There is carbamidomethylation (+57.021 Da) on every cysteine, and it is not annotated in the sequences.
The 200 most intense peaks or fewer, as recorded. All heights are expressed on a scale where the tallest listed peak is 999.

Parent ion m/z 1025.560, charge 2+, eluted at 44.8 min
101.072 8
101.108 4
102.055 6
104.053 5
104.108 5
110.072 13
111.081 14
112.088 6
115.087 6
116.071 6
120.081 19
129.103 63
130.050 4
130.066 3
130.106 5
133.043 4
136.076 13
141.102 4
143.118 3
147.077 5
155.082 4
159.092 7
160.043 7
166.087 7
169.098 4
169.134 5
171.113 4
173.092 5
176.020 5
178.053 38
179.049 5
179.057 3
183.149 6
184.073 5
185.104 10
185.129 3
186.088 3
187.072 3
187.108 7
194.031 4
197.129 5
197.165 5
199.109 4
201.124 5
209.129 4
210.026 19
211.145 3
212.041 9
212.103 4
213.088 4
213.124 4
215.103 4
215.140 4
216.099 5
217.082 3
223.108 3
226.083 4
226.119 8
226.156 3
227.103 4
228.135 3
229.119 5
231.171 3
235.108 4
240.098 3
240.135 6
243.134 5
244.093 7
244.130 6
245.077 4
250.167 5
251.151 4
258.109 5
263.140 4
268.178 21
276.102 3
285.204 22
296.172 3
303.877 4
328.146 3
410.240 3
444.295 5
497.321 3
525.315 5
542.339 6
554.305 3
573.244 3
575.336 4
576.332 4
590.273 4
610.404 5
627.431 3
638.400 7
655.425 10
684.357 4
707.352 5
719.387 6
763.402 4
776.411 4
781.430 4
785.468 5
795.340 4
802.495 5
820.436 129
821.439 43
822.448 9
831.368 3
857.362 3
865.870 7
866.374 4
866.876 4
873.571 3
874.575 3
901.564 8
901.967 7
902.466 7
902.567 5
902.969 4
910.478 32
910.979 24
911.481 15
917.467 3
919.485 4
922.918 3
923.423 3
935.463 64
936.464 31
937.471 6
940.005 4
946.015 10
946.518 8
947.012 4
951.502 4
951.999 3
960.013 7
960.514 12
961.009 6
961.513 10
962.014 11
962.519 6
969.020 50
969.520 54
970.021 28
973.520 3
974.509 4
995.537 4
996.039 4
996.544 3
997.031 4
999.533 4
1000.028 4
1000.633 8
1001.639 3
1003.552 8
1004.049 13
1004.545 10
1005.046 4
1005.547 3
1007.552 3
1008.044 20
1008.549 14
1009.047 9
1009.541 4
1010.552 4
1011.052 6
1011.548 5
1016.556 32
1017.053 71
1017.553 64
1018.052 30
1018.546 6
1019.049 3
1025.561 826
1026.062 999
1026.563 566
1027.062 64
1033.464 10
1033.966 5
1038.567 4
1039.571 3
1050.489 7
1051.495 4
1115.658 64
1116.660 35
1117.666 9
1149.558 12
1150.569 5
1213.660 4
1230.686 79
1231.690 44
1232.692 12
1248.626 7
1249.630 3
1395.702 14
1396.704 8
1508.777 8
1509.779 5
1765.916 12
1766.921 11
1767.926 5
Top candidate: KRGSLIFVVDDTGSMGRVI (0.99)
PTMs: none
Elemental formula: C89H152N26O27S
Matched intensity: 81%
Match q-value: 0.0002
Residues whose order the peaks leave open: K1-R2, G3-L5, G13-S14, G16-R17
Matched peaks: 101.108: a1 | 104.053: imm M | 112.088: imm R-17 | 120.081: imm F | 187.108: int(VD-28) | 201.124: int(SL) | 215.103: int(VD) | 217.082: int(DT) | 231.171: y2 | 268.178: b2-17 | 276.102: int(GSM) | 285.204: b2 | 444.295: y4 | 525.315: b5-17 | 542.339: b5 | 575.336: y5 | 627.431: a6 | 638.400: b6-17 | 655.425: b6 | 719.387: y7 | 785.468: b7-17 | 802.495: b7 | 820.436: y8 | 821.439: y8 13C | 822.448: y8 13C2 | 873.571: a8 | 874.575: a8 13C | 901.564: b8 | 901.967: b17-17(2+) | 902.466: b17-17(2+) 13C | 902.567: b8 13C | 902.969: b17-17(2+) 13C2 | 910.478: b17(2+) | 910.979: b17(2+) 13C | 911.481: b17(2+) 13C2 | 935.463: y9 | 936.464: y9 13C | 937.471: y9 13C2 | 951.502: b18-17(2+) | 951.999: b18-17(2+) 13C | 960.013: b18(2+) | 960.514: b18(2+) 13C | 961.009: b18(2+) 13C2 | 961.513: b18(2+) 13C3 | 1000.633: b9 | 1001.639: b9 13C | 1016.556: parent-18(2+) | 1017.053: parent-17(2+) | 1017.553: parent-17(2+) 13C | 1018.052: parent-17(2+) 13C2 | 1018.546: parent-17(2+) 13C3 | 1025.561: parent(2+) | 1026.062: parent(2+) 13C | 1026.563: parent(2+) 13C2 | 1027.062: parent(2+) 13C3 | 1033.464: y10-17 | 1050.489: y10 | 1051.495: y10 13C | 1115.658: b10 | 1116.660: b10 13C | 1117.666: b10 13C2 | 1149.558: y11 | 1150.569: y11 13C | 1213.660: b11-17 | 1230.686: b11 | 1231.690: b11 13C | 1232.692: b11 13C2 | 1248.626: y12 | 1249.630: y12 13C | 1395.702: y13 | 1396.704: y13 13C | 1508.777: y14 | 1509.779: y14 13C | 1765.916: y17 | 1766.921: y17 13C | 1767.926: y17 13C2

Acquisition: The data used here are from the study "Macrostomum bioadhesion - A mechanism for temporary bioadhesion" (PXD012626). Species: Macrostomum lignano. For digestion, Lys-N was used. Note that the data were acquired on Q Exactive with HCD fragmentation.